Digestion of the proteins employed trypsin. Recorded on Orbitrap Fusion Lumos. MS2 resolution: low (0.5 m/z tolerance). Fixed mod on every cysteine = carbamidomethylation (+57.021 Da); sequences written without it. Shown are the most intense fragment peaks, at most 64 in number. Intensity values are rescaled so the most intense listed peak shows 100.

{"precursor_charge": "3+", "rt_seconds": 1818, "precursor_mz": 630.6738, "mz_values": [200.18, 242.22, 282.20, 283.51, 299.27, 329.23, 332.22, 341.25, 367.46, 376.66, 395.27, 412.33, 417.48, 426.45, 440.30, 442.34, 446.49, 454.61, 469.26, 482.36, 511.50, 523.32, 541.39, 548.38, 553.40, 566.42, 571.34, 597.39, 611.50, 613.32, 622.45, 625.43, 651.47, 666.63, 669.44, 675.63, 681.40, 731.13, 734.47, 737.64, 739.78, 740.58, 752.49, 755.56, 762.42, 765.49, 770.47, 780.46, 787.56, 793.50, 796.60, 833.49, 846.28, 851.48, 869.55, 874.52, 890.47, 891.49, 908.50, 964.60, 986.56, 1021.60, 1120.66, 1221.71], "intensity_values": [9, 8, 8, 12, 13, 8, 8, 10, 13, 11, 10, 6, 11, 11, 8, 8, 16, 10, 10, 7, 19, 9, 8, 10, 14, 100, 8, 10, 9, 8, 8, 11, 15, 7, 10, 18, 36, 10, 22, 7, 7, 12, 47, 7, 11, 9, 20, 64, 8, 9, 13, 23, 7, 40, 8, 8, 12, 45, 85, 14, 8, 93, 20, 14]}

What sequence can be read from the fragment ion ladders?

The precursor ion (m/z 630.6738, charge 3+) has a neutral mass of 1889.000 Da.

The y ladder begins at 19.018 (water plus a proton) and is read from the C-terminus:
y? 332.22: +313.20 = residues not identified by this step
y? 469.26: +137.04 = H
y? 566.42: +97.16 = P
y? 681.40: +114.98 = D
y? 780.46: +99.06 = V
y? 908.50: +128.04 = K/Q
y? 1021.60: +113.10 = L/I
y? 1120.66: +99.06 = V
y? 1221.71: +101.05 = T
Mass difference, last y ion to MH+: 668.30 = residues not identified by this step

We read the b series from the N-terminus, starting from a proton (1.007):
b2 200.18: +199.17 = perhaps A + K/Q (order unknown)
b3 299.27: +99.09 = V
b4 412.33: +113.06 = L/I
b5 541.39: +129.06 = E
b? 669.44: +128.05 = perhaps K/Q, or A + G (order unknown)
b? 770.47: +101.03 = T
b? 869.55: +99.08 = V

These steps get as far as <gap 199.17>VLE<gap 128.05>TVL(K/Q)VDPH<gap 313.20>, leaving the gaps open. Leu and Ile weigh the same, so both are written L.

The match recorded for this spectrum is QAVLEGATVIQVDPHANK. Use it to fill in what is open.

The gap of 199.17 is QA, calculated 199.096.
The gap of 128.05 is GA, calculated 128.059.
The gap of 313.20 is ANK, calculated 313.175.
Whole peptide: calculated 1889.001 Da, measured 1889.000.

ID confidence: near certain
Explained peaks: 200.18 is b2; 282.20 is b3-17; 299.27 is b3; 332.22 is y3; 341.25 is y6^2+ or y9^3+; 395.27 is b4-17; 412.33 is b4; 426.45 is b9-18^2+; 469.26 is y4; 511.50 is y9^2+; 523.32 is b5-18; 541.39 is b5; 548.38 is y5-18; 566.42 is y5; 611.50 is y11^2+; 651.47 is b7-18; 666.63 is y13-18^2+; 669.44 is b7; 675.63 is y13^2+; 681.40 is y6; 739.78 is y14^2+; 752.49 is b8-18; 762.42 is y7-18; 770.47 is b8; 780.46 is y7; 787.56 is y15-18^2+; 796.60 is y15^2+; 846.28 is y16^2+; 851.48 is b9-18; 869.55 is b9; 890.47 is y8-18; 891.49 is y8-17; 908.50 is y8; 964.60 is b10-18; 1021.60 is y9; 1120.66 is y10; 1221.71 is y11